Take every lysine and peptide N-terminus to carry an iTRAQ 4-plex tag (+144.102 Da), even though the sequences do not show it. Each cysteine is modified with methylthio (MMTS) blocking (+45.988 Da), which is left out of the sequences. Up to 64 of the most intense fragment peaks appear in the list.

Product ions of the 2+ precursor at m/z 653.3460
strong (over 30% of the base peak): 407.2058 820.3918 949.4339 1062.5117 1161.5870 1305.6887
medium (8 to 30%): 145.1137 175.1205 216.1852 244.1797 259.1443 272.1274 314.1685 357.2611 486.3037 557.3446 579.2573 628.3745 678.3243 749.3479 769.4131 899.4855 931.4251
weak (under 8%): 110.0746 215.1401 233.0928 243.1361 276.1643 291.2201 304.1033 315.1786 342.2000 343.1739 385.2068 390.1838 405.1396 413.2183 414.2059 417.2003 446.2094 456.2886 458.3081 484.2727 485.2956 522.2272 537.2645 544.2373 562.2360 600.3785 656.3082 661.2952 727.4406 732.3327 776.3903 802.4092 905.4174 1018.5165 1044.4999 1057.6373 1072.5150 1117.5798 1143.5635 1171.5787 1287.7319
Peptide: VLEAAVGDMTR
Assignment confidence: confident, 99%
Precursor mass error: -8.1 ppm
Intensity explained: 72%
Bonds covered: 10 of 10
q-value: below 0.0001
Species: Acidithiobacillus ferrooxidans
Ion assignments: {"175.1205": "y(1)", "276.1643": "y(2)", "407.2058": "y(3)", "522.2272": "y(4)", "579.2573": "y(5)", "678.3243": "y(6)", "749.3479": "y(7)", "820.3918": "y(8)", "949.4339": "y(9)", "1062.5117": "y(10)", "244.1797": "b(1)", "357.2611": "b(2)", "486.3037": "b(3)", "557.3446": "b(4)", "628.3745": "b(5)", "727.4406": "b(6)", "899.4855": "b(8)", "259.1443": "y(2)-17", "390.1838": "y(3)-17", "562.2360": "y(5)-17", "661.2952": "y(6)-17", "732.3327": "y(7)-17", "931.4251": "y(9)-18", "1044.4999": "y(10)-18", "216.1852": "a(1)", "458.3081": "a(3)", "600.3785": "a(5)", "1305.6887": "precursor", "233.0928": "int MT", "314.1685": "int LEA", "385.2068": "int LEAA", "405.1396": "int GDMT"}

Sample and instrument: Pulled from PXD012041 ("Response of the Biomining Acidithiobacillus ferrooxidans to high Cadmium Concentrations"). Biological source: Acidithiobacillus ferrooxidans ATCC 53993. The sample: strain: ATCC 53993; material: cells; itraq mix: control (114), adapted to 100 mM CdSO4 (115), 60 min shock in 75 mM CdSO4 (116). Digestion protease: trypsin. Tandem mass spectra were obtained on TripleTOF 5600.